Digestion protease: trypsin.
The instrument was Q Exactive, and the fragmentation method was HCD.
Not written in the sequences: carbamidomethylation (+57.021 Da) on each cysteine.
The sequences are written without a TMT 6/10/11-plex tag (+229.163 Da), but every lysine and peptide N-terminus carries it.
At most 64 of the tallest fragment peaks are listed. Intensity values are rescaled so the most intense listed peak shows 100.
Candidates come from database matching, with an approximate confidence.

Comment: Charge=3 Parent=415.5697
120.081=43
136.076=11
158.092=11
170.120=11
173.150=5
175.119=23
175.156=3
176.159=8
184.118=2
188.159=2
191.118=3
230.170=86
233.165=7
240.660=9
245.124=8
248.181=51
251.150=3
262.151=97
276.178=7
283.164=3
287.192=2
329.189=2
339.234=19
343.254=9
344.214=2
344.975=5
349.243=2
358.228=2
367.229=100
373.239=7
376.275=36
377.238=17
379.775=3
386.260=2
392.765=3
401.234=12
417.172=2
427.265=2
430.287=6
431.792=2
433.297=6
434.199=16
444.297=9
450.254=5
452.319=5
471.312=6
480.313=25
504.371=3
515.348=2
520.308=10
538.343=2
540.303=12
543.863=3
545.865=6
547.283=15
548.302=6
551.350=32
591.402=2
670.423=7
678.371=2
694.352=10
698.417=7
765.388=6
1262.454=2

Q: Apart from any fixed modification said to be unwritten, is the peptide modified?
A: No modification to report.

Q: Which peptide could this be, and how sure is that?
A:
1. HIAFIGDSR (confidence 0.99)

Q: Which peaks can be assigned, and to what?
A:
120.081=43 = F immonium
136.076=11 = ?
158.092=11 = y1-NH3
170.120=11 = ?
173.150=5 = ?
175.119=23 = y1
175.156=3 = ?
176.159=8 = ?
184.118=2 = b1^2
188.159=2 = ?
191.118=3 = ?
230.170=86 = tag ion
233.165=7 = ?
240.660=9 = b2^2
245.124=8 = y2-NH3
248.181=51 = ?
251.150=3 = ?
262.151=97 = y2
276.178=7 = b3^2
283.164=3 = ?
287.192=2 = ?
329.189=2 = ?
339.234=19 = a1
343.254=9 = ?
344.214=2 = ?
344.975=5 = ?
349.243=2 = ?
358.228=2 = ?
367.229=100 = b1
373.239=7 = ?
376.275=36 = ?
377.238=17 = ?
379.775=3 = ?
386.260=2 = ?
392.765=3 = ?
401.234=12 = ?
417.172=2 = y4-NH3
427.265=2 = ?
430.287=6 = ?
431.792=2 = ?
433.297=6 = ?
434.199=16 = y4
444.297=9 = ?
450.254=5 = ?
452.319=5 = a2
471.312=6 = ?
480.313=25 = b2
504.371=3 = ?
515.348=2 = ?
520.308=10 = ?
538.343=2 = ?
540.303=12 = ?
543.863=3 = ?
545.865=6 = ?
547.283=15 = y5
548.302=6 = ?
551.350=32 = b3
591.402=2 = ?
670.423=7 = a4
678.371=2 = ?
694.352=10 = y6
698.417=7 = b4
765.388=6 = y7
1262.454=2 = ?

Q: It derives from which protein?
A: N-acetylneuraminate (7)9-O-acetyltransferase (CASD1, Q96PB1), residues 87 to 95.

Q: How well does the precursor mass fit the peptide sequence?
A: A theoretical m/z of 415.5698 puts the error at -0.3 ppm.